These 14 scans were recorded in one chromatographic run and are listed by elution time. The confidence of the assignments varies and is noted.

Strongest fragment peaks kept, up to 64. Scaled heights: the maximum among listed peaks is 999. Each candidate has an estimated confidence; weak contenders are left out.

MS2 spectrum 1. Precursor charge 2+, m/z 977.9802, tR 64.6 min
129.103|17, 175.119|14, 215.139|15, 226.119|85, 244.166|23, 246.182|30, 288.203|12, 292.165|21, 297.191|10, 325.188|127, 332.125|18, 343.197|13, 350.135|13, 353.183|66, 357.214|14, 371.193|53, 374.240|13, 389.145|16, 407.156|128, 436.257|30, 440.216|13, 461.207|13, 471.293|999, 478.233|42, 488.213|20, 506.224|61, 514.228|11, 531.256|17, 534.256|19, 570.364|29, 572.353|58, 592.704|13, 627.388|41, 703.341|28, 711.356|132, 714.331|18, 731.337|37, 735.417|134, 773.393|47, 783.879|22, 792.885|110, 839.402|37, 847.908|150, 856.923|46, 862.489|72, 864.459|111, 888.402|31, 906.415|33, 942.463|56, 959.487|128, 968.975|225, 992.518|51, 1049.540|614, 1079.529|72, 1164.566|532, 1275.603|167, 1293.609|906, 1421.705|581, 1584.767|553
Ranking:
* ELQYKEDGQEYGQVLR (prob. 99%)
Ion assignments:
ion	m/z
y1+	175.12
y2+	288.20
y5+	572.35
y6+	735.42
y7+	864.46
y8+	992.52
y9+	1049.54
y10+	1164.57
y11+	1293.61
y12+	1421.71
y12++	711.36
y13+	1584.77
y13++	792.89
y14++	856.92
b3+	371.19
b4+	534.26
b7+	906.42
y11-H2O+	1275.60
y13-H2O++	783.88
y14-H2O++	847.91
b3-H2O+	353.18
a2+	215.14
a3+	343.20
parent-H2O++	968.98
int(YK)	292.17
int(EYG-H2O)	332.13
int(EYG)	350.14

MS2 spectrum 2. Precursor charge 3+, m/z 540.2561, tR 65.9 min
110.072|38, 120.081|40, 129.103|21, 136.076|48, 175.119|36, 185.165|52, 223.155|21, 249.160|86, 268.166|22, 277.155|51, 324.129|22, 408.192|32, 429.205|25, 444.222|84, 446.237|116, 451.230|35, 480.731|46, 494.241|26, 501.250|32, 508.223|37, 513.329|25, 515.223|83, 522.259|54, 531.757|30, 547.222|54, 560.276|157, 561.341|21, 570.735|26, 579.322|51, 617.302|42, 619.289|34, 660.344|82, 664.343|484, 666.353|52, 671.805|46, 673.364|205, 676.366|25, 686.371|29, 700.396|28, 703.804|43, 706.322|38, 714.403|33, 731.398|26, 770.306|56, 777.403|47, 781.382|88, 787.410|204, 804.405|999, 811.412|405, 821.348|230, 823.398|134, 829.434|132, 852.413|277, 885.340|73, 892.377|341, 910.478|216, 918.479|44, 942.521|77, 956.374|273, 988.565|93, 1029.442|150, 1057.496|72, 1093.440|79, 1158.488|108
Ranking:
* VIAIEHADFDGM[Oxidation]ER (prob. 90%)
Ion assignments:
ion	m/z
y1+	175.12
y4+	508.22
y6+	770.31
y7+	885.34
y8+	956.37
y9+	1093.44
y9++	547.22
y12++	703.80
y4-CH4SO+	444.22
y7-CH4SO+	821.35
y8-CH4SO+	892.38
y9-CH4SO+	1029.44
y9-CH4SO++	515.22
y10-CH4SO+	1158.49
y12-CH4SO++	671.81
a2+	185.17
imm. H	110.07
imm. F	120.08

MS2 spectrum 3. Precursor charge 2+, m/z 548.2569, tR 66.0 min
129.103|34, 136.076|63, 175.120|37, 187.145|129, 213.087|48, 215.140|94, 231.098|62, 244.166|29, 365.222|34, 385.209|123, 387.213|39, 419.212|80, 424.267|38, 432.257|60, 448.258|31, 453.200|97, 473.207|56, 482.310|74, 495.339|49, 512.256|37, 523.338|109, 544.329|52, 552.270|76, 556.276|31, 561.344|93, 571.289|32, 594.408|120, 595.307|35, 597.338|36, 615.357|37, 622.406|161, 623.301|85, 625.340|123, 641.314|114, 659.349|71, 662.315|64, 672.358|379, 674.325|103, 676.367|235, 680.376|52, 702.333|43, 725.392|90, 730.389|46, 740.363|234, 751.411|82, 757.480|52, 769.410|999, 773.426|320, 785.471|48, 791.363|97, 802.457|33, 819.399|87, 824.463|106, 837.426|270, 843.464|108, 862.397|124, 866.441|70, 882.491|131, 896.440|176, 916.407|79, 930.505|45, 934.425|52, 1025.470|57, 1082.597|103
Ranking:
* EEPDLM[Oxidation]FAK (prob. 90%)
Ion assignments:
ion	m/z
y3+	365.22
y4+	512.26
y5+	625.34
y6+	740.36
y7+	837.43
y7++	419.21
y1-H2O+	129.10
y4-CH4SO+	448.26
y5-CH4SO+	561.34
y6-CH4SO+	676.37
y7-CH4SO+	773.43
y7-H2O+	819.40
y7-CH4SO++	387.21
a2+	231.10

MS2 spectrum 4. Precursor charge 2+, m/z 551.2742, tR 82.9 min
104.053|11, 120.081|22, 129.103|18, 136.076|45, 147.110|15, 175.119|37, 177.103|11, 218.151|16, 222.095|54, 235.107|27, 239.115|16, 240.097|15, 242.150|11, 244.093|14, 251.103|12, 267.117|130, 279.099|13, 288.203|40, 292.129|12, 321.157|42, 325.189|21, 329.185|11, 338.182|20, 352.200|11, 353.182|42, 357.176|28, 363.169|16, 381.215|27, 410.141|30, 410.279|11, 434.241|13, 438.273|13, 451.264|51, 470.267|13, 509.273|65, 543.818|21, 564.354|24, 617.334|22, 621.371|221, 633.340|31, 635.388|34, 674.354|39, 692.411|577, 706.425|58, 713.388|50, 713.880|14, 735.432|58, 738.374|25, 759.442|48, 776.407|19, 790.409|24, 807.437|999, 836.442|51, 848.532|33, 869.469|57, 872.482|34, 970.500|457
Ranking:
* MYDAGLIYR (prob. 99%)
Ion assignments:
ion	m/z
y1+	175.12
y2+	338.18
y3+	451.26
y4+	564.35
y5+	621.37
y6+	692.41
y7+	807.44
y8+	970.50
b3+	410.14
y2-NH3+	321.16
y3-NH3+	434.24
y7-NH3+	790.41
a2+	267.12
int(AGL)	242.15
int(DAG)	244.09
int(YD-CO)	251.10
int(YD)	279.10
int(DAGL)	357.18
imm. M	104.05
imm. Y	136.08

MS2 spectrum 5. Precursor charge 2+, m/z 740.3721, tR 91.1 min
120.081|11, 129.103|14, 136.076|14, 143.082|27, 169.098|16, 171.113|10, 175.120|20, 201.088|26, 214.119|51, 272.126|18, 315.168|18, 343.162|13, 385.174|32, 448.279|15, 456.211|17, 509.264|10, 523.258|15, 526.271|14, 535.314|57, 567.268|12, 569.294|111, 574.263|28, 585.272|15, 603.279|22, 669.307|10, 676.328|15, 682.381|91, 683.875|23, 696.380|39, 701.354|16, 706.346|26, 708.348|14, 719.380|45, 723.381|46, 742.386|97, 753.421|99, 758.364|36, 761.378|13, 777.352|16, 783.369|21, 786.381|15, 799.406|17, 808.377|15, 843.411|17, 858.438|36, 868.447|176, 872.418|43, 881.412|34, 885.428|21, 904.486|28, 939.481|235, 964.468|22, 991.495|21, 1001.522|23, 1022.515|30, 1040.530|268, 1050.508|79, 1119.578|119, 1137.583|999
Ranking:
* AAAEPTADAFSSLTK (prob. 99%)
Ion assignments:
ion	m/z
y4+	448.28
y5+	535.31
y6+	682.38
y7+	753.42
y8+	868.45
y9+	939.48
y10+	1040.53
y11+	1137.58
y11++	569.29
b2+	143.08
b3+	214.12
b4+	343.16
y1-H2O+	129.10
y10-H2O+	1022.52
y11-H2O+	1119.58
b6-H2O+	523.26
a4+	315.17
int(AE)	201.09
int(AAE)	272.13
int(PTAD)	385.17
int(PTADA)	456.21
int(PTADAF)	603.28
imm. F	120.08

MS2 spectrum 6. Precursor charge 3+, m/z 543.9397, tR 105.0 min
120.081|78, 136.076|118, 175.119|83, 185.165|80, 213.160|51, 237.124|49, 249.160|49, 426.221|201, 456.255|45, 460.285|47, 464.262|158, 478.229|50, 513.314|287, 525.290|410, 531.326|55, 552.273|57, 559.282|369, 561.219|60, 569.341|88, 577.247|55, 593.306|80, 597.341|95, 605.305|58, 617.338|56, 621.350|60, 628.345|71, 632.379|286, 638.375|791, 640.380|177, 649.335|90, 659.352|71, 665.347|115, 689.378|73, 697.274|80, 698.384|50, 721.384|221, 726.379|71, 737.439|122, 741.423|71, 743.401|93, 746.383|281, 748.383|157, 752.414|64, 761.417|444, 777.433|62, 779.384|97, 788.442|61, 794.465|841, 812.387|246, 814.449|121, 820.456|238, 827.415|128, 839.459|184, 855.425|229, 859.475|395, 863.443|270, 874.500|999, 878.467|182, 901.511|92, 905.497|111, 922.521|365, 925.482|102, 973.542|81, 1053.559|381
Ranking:
* QGFPM[Oxidation]MQGVLVNHR (prob. 95%)
Ion assignments:
ion	m/z
y1+	175.12
y3+	426.22
y4+	525.29
y5+	638.38
y6+	737.44
y7+	794.47
y8+	922.52
y9+	1053.56
y11++	649.34
b5+	577.25
y5-NH3+	621.35
y7-NH3+	777.43
y8-NH3+	905.50
int(LVNH)	464.26
int(PM[Oxidation]MQG)	561.22
imm. F	120.08

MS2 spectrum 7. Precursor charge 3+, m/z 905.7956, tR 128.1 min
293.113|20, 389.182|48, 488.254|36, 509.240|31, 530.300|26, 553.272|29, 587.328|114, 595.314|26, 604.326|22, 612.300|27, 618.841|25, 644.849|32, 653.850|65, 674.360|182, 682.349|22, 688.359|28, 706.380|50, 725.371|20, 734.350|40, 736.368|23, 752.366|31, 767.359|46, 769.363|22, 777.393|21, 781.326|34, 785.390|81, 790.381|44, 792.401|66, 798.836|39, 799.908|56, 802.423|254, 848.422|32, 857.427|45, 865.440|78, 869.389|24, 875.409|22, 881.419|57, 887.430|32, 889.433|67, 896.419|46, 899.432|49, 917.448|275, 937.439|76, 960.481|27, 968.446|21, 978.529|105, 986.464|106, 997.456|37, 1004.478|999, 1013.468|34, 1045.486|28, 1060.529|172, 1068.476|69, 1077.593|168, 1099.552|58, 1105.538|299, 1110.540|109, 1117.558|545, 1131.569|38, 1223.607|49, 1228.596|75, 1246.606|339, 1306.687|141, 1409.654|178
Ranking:
* EEIHKDLLVTGAYEISDQSGGAGGLR (prob. 99%)
Ion assignments:
ion	m/z
y6+	530.30
y7+	587.33
y8+	674.36
y9+	802.42
y10+	917.45
y11+	1004.48
y12+	1117.56
y13+	1246.61
y14+	1409.65
y16++	769.36
b4+	509.24
b6+	752.37
b7+	865.44
b8+	978.53
b9+	1077.59
b12+	1306.69
b12++	653.85
b14++	799.91
y9-NH3+	785.39
y10-H2O+	899.43
y11-H2O+	986.46
y12-H2O+	1099.55
y13-H2O+	1228.60
b6-H2O+	734.35
b7-NH3+	848.42
b12-H2O++	644.85
int(YE)	293.11

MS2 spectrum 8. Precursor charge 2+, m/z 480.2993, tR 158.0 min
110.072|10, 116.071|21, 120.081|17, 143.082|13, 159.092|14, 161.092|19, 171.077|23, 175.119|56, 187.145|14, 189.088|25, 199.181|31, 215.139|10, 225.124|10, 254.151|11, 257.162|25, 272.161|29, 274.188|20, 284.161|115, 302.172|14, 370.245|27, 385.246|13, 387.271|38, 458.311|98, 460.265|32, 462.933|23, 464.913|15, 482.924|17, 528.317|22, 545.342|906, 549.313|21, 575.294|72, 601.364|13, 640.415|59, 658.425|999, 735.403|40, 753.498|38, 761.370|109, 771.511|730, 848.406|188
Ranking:
* STLLSALVR (prob. 99%)
Ion assignments:
ion	m/z
y1+	175.12
y2+	274.19
y3+	387.27
y4+	458.31
y5+	545.34
y6+	658.43
y7+	771.51
b2+	189.09
b3+	302.17
y2-NH3+	257.16
y3-NH3+	370.25
y5-NH3+	528.32
y6-H2O+	640.42
y7-H2O+	753.50
b2-H2O+	171.08
b3-H2O+	284.16
a2+	161.09
int(TL-CO)	187.15
int(TL)	215.14
int(LSA-H2O)	254.15
int(LSA)	272.16
int(LLSA)	385.25

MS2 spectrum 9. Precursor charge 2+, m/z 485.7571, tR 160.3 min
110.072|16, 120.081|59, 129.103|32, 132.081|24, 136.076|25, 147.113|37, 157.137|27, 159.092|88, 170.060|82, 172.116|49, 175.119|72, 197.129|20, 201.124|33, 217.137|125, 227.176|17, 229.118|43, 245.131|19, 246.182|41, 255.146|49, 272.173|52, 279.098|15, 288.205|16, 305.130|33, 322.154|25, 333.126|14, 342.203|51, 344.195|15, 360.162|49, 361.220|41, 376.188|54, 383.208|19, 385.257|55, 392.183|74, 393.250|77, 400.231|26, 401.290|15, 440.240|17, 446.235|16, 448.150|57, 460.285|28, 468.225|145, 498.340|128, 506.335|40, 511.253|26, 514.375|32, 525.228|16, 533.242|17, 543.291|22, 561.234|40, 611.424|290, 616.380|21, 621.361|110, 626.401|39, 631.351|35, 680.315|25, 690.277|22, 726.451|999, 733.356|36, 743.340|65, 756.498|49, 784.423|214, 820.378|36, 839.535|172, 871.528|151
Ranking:
* WYDIFVK (prob. 99%)
Ion assignments:
ion	m/z
y1+	147.11
y2+	246.18
y3+	393.25
y4+	506.34
y5+	621.36
y6+	784.42
y1-H2O+	129.10
a2+	322.15
imm. F	120.08
imm. Y	136.08
imm. W	159.09
Likely also present: MIDLIIPR, 2+, precursor 485.79. Ions: y1+ 175.12, b2+ 245.13, y2+ 272.17, b3+ 360.16, y3+ 385.26, y4+ 498.34, y5+ 611.42, y6+ 726.45, y7+ 839.54

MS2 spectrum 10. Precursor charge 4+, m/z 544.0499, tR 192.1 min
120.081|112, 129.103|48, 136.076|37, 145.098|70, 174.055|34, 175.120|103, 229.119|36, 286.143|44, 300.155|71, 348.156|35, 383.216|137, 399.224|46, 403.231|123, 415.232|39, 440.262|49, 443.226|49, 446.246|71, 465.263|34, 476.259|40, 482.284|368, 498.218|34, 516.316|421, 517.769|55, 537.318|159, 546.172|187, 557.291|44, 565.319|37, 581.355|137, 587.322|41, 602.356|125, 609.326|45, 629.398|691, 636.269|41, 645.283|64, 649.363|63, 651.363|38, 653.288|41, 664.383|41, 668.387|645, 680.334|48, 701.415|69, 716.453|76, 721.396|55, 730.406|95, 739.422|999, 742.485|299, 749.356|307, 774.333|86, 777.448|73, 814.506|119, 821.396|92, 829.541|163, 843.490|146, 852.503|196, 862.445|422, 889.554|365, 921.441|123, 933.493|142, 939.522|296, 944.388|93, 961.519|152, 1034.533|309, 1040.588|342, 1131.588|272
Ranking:
* TADTGHPQILVTSLASVVAHR (prob. 99%)
Ion assignments:
ion	m/z
y1+	175.12
y3+	383.22
y4+	482.28
y5+	581.36
y6+	668.39
y7+	739.42
y8+	852.50
y10+	1040.59
b9+	921.44
b10+	1034.53
b10++	517.77
y4-NH3+	465.26
y6-NH3+	651.36
a2+	145.10

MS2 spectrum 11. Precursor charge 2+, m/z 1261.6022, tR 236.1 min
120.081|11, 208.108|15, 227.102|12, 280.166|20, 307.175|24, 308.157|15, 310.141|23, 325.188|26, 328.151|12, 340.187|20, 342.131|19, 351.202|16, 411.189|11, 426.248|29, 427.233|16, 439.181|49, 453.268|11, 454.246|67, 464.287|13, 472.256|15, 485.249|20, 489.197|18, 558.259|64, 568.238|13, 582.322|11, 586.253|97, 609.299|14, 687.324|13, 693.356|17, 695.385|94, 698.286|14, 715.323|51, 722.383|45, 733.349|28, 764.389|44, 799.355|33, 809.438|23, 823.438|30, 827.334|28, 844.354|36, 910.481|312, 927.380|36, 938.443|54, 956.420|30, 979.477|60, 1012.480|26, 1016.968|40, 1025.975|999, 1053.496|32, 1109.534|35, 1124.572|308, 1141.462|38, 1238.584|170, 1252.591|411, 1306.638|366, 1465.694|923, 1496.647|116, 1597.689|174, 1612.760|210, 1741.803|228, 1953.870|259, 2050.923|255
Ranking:
* QPVFPPDEFPEDVDTNPIYFR (prob. 99%)
Ion assignments:
ion	m/z
y3+	485.25
y5+	695.39
y6+	809.44
y7+	910.48
y9+	1124.57
y12+	1465.69
y12++	733.35
y13+	1612.76
y14+	1741.80
y16+	1953.87
y17+	2050.92
y17++	1025.98
b3+	325.19
b4+	472.26
y17-H2O++	1016.97
b2-H2O+	208.11
b3-H2O+	307.18
b3-NH3+	308.16
b4-H2O+	454.25
parent-H2O++	1252.59
int(PE)	227.10
int(PPD)	310.14
int(PDE)	342.13
int(PPDE)	439.18
int(PDEF)	489.20
int(PPDEF)	586.25
imm. F	120.08

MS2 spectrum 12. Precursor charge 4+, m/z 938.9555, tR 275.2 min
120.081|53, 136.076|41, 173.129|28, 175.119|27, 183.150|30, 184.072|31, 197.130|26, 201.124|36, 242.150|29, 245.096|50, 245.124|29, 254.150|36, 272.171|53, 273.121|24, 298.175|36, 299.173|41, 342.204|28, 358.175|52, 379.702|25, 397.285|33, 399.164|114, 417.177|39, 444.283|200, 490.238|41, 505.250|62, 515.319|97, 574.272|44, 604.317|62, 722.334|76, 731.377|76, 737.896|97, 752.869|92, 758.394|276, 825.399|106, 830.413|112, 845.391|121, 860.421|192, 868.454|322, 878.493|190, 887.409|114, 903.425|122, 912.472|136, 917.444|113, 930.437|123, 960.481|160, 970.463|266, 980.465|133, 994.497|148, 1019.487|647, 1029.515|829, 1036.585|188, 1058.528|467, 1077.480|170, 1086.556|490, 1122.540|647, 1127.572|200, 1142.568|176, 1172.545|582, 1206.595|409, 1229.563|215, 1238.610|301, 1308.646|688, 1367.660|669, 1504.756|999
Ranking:
* GSGAGSPMLFVM[Oxidation]QWDRPTWQPVWEDEHQVIPR (prob. 80%)
* GSGAGSPM[Oxidation]LFVMQWDRPTWQPVWEDEHQVIPR (prob. 10%)
The peaks do not settle the modification site.
Ion assignments (best match):
ion	m/z
y1+	175.12
y2+	272.17
y7+	878.49
y9+	1122.54
y10+	1308.65
y12+	1504.76
y12++	752.87
y15++	960.48
y19+++	825.40
b4+	273.12
b6+	417.18
b3-H2O+	184.07
b6-H2O+	399.16
b10-H2O+	887.41
a4+	245.12
imm. F	120.08

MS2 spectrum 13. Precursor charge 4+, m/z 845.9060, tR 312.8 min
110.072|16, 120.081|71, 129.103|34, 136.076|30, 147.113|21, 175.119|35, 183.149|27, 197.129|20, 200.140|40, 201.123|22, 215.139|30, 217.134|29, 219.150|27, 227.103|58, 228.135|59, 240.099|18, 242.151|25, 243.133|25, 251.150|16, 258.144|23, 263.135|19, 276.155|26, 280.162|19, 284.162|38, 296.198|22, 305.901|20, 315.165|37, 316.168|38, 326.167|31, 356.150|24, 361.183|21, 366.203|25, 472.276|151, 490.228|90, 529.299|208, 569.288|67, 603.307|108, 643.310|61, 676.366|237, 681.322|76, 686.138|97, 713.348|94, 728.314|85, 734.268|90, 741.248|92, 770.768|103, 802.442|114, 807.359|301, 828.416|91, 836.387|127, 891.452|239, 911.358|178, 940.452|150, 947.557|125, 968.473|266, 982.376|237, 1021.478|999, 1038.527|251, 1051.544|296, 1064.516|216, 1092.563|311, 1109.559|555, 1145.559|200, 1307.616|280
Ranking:
* VFGPETYMTSIIPFALHDEEDADAKLEGER (prob. 90%)
Ion assignments:
ion	m/z
y1+	175.12
y3+	361.18
y4+	490.23
y5+	603.31
y6++	366.20
y7+	802.44
y12++	681.32
y14++	807.36
y18++	1021.48
a2+	219.15
int(PFA)	316.17
imm. H	110.07
imm. F	120.08
imm. Y	136.08
Likely also present: NLSPVVSNELLEQAFSQFGPVEK, 3+, precursor 844.77. Ions: y1+ 147.11, b2+ 228.14, y2+ 276.16, b3+ 315.17, y4+ 472.28, y5+ 529.30, y6+ 676.37, y8+ 891.45, y9+ 1038.53, y10+ 1109.56

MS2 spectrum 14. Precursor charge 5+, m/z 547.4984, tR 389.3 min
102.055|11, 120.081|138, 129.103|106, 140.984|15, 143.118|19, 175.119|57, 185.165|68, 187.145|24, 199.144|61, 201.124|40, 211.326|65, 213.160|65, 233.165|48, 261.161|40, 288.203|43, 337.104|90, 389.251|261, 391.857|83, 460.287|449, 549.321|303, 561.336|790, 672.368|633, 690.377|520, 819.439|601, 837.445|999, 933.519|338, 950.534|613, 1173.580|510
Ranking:
* IKEDEDDKTVLDLAVVLFETATLR (prob. 90%)
Ion assignments:
ion	m/z
y1+	175.12
y2+	288.20
y3+	389.25
y4+	460.29
y5+	561.34
y6+	690.38
y7+	837.45
y8+	950.53
b10+++	391.86
y6-H2O+	672.37
y7-H2O+	819.44
int(VL-CO)	185.17
int(VV)	199.14
int(TV)	201.12
int(VL)	213.16
int(LF-CO)	233.17
int(LF)	261.16
imm. E	102.06
imm. F	120.08

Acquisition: The study's record names Homo sapiens and Toxoplasma gondii RH. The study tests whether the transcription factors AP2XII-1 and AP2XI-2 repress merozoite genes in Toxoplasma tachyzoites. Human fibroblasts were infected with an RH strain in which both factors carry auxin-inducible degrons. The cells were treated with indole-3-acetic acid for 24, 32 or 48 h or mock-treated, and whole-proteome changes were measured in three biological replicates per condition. Experimental condition: strain: RH AP2XII-1 mAID / AP2XI-2 mAID; material: infected human foreskin fibroblast cells; genotype: AP2XII-1 and AP2XI-2 conditional double knockdown (auxin-inducible degron); treatment: indole-3-acetic acid (AP2 depletion); time: 48 h; medium: DMEM with 10% fetal bovine serum. The proteins were cleaved with trypsin. Source instrument: Q Exactive HF.